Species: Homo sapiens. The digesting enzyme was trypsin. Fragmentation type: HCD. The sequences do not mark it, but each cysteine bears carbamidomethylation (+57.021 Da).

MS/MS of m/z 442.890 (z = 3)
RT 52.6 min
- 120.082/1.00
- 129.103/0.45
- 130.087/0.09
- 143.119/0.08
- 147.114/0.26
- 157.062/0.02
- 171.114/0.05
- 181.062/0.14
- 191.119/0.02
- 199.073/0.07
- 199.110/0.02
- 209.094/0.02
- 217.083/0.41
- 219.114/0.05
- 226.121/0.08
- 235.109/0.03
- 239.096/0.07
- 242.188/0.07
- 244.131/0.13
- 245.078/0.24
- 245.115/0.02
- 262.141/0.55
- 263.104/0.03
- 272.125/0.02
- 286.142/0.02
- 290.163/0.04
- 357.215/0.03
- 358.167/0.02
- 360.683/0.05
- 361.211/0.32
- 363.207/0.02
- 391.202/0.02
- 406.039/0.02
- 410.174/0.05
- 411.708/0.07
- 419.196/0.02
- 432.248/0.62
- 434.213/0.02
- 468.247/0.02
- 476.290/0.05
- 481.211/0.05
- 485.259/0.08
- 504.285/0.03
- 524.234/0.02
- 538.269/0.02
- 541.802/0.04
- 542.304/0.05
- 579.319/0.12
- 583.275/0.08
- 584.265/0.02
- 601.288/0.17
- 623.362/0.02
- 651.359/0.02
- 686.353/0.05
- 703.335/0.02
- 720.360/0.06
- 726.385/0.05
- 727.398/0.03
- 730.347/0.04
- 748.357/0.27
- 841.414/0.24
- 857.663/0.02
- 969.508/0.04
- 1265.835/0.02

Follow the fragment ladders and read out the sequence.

The precursor sits at m/z 442.890 with charge 3+, so the neutral mass is 1325.648 Da.

In the y series, reading runs from the C-terminus and begins at water plus a proton (19.018):
y1 147.114: +128.096 = K
y2 262.141: +115.027 = D
y3 361.211: +99.070 = V
y4 432.248: +71.037 = A
y5 579.319: +147.071 = F
y6 726.385: +147.066 = F
y7 841.414: +115.029 = D
y8 969.508: +128.094 = K
What remains between the final y ion and the whole peptide (MH+)? 357.15 = an unresolved gap

Reading from the N-terminal end, the b series starts at a proton (1.007):
b2 245.078: +244.071 = a gap consistent with D + E, or M(+15.99) + P
b3 358.167: +113.089 = L/I
b5 601.288: +243.121 = a gap consistent with D + K, or R + S
b6 748.357: +147.069 = F

So far the sequence reads <244.071>LKDFFAVDK, with masses in place of the unread parts. Read L as L or I.

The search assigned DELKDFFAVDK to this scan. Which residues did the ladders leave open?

The gap of 244.071 is DE, calculated 244.070.
Whole peptide: calculated 1325.650 Da, measured 1325.648.

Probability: 90%
Ions assigned: y1 147.114 | y2 262.141 | y3 361.211 | y4 432.248 | y5 579.319 | y5^2 290.163 | y6 726.385 | y7 841.414 | y8 969.508 | y8^2 485.259 | y9^2 541.802 | b2 245.078 | b3 358.167 | b5 601.288 | b6 748.357 | y1-18 129.103 | y1-17 130.087 | y2-18 244.131 | y2-17 245.115 | b4-18 468.247 | b5-18 583.275 | b5-17 584.265 | b6-18 730.347 | a2 217.083 | a6 720.360 | int. AV-28 143.119 | int. AV 171.114 | int. FA-28 191.119 | int. FA 219.114 | int. DF-28 235.109 | int. LK 242.188 | int. DF 263.104 | int. AVD 286.142 | int. LKD 357.215 | int. KDF 391.202 | int. DFF 410.174 | int. DFFA 481.211 | int. LKDF 504.285 | int. KDFF 538.269 | immonium F 120.082 | y9^2+i 542.304